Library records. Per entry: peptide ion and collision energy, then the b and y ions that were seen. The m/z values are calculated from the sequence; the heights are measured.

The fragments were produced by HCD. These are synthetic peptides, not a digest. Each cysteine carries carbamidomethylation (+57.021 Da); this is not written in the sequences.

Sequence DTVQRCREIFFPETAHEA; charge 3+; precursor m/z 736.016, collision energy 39
217.082 21 b2
316.150 4 b3
329.146 3 y6²⁺
356.156 54 y3
427.194 6 y4
458.725 9 b7²⁺
523.246 23 b8²⁺
528.241 3 y5
579.788 12 b9²⁺
600.310 9 b5
653.322 48 b10²⁺
726.856 82 b11²⁺
754.337 7 y7
775.383 16 b12²⁺
839.904 100 b13²⁺
881.920 38 y14²⁺
890.428 79 b14²⁺
916.442 4 b7
925.946 35 b15²⁺

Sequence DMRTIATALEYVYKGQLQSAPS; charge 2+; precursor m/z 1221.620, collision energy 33
203.103 50 y2
274.140 8 y3
403.176 8 b3
489.230 10 y5
602.314 8 y6
617.308 32 b5
633.313 15 b11²⁺
682.848 10 b12²⁺
688.345 35 b6
789.392 22 b7
856.937 12 b15²⁺
860.429 48 b8
915.489 27 y9
920.967 38 b16²⁺
973.514 52 b9
977.509 12 b17²⁺
1041.538 15 b18²⁺
1078.553 18 y10
1085.054 10 b19²⁺
1102.556 100 b10
1120.573 52 b20²⁺
1164.107 30 y21²⁺
1265.620 50 b11
1364.688 80 b12
1527.751 20 b13

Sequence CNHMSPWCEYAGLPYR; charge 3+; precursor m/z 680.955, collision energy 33
175.119 24 y1
364.136 7 b6²⁺
412.140 16 b3
435.235 48 y3
457.176 4 b7²⁺
537.191 9 b8²⁺
543.180 18 b4
548.319 11 y4
601.712 7 b9²⁺
605.341 100 y5
630.212 43 b5
676.378 84 y6
727.265 8 b6
839.441 52 y7
913.344 19 b7
968.484 31 y8
1073.375 3 b8
1128.514 16 y9
1202.418 14 b9

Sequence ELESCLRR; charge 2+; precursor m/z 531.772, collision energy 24
175.119 46 y1
243.134 11 b2
346.187 89 y5²⁺
372.177 3 b3
410.708 11 y6²⁺
467.250 100 y7²⁺
691.367 5 y5
820.409 3 y6
888.424 47 b7

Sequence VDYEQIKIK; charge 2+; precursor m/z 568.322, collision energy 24
147.113 15 y1
215.103 25 b2
260.197 12 y2
378.166 7 b3
388.292 12 y3
461.274 100 y7²⁺
501.376 9 y4
507.209 6 b4
518.787 41 y8²⁺
629.434 17 y5
635.267 6 b5
748.351 9 b6
758.477 20 y6
876.446 4 b7
921.540 35 y7
989.530 15 b8
1036.567 17 y8

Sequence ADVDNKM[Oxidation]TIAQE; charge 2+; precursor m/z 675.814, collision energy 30
148.060 27 y1
187.071 31 b2
276.119 100 y2
286.140 26 b3
347.156 52 y3
446.197 30 b8²⁺
502.740 23 b9²⁺
790.340 26 b7
891.388 60 b8
1004.472 63 b9
1065.488 23 y9
1075.509 47 b10

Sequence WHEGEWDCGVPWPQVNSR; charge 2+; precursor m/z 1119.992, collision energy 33
175.119 5 y1
262.151 2 y2
324.146 42 b2
376.194 8 y3
453.188 21 b3
475.262 4 y4
510.210 2 b4
603.321 2 y5
639.252 12 b5
700.374 60 y6
825.331 6 b6
886.453 5 y7
940.358 8 b7
983.506 100 y8
1026.953 15 y17²⁺
1082.574 2 y9
1139.596 7 y10
1157.411 7 b9
1256.479 24 b10
1299.626 16 y11
1353.532 2 b11
1414.653 6 y12
1600.733 3 y13
1786.797 2 y15
1915.839 2 y16

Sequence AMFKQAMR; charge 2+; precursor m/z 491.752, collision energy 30
175.119 18 y1
203.085 36 b2
306.159 7 y2
317.179 21 y5²⁺
350.153 4 b3
377.197 25 y3
390.713 60 y6²⁺
456.233 36 y7²⁺
478.248 2 b4
505.255 93 y4
606.307 5 b5
633.350 71 y5
677.344 2 b6
780.419 100 y6
808.384 1 b7
911.459 4 y7

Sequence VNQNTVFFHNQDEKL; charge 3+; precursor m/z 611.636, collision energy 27
132.102 8 y1
214.119 71 b2
260.197 25 y2
342.177 19 b3
389.239 38 y3
442.217 12 y7²⁺
456.220 5 b4
504.266 7 y4
515.751 21 y8²⁺
557.268 5 b5
589.285 70 y9²⁺
632.325 5 y5
638.820 33 y10²⁺
689.344 41 y11²⁺
722.834 3 b12²⁺
746.368 100 y6
810.394 62 y13²⁺
851.403 4 b14²⁺
867.416 59 y14²⁺
883.427 18 y7
1030.495 16 y8
1177.564 23 y9
1276.632 5 y10
1377.680 4 y11
1491.723 3 y12

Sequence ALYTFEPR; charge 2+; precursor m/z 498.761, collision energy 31
175.119 9 y1
185.128 33 b2
272.172 40 y2
274.645 2 y4²⁺
325.169 1 y5²⁺
348.192 5 b3
401.214 14 y3
406.701 2 y6²⁺
449.239 2 b4
548.283 70 y4
649.330 93 y5
812.394 100 y6
925.478 1 y7